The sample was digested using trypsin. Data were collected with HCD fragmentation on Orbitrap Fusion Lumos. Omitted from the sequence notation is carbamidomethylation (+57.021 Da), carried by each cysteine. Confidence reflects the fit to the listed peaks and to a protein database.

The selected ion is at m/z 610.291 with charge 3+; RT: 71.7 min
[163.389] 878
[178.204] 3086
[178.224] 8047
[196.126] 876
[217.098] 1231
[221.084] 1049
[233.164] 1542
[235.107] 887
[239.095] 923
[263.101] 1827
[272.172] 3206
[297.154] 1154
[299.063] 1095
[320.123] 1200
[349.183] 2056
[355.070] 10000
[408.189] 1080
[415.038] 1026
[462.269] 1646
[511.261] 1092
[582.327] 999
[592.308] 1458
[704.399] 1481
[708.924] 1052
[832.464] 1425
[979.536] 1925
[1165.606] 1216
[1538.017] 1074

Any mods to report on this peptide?
Yes, namely a diglycine remnant of ubiquitin on K11.

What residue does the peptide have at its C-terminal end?
R (arginine).

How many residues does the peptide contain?
Peptide length = 15 residues.

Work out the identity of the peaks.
{"y3 +SSR": 349.183, "y4 +I": 462.269, "y5 +K[GG]": 704.399, "y6 +Q": 832.464, "y7 +F": 979.536, "y8 +W": 1165.606, "b2 +FD": 263.101, "b3 +G": 320.123, "a2": 235.107}

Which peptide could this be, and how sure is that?
1) FDGAEGSWFQK[GG]ISSR [0.99]

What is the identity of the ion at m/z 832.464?
mz=832.464; ion=y6; description=the last 6 residues (QKISSR), charge 1+

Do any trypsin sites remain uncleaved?
None.

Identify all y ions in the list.
y3, y4, y5, y6, y7 and y8.

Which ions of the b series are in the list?
b2 and b3.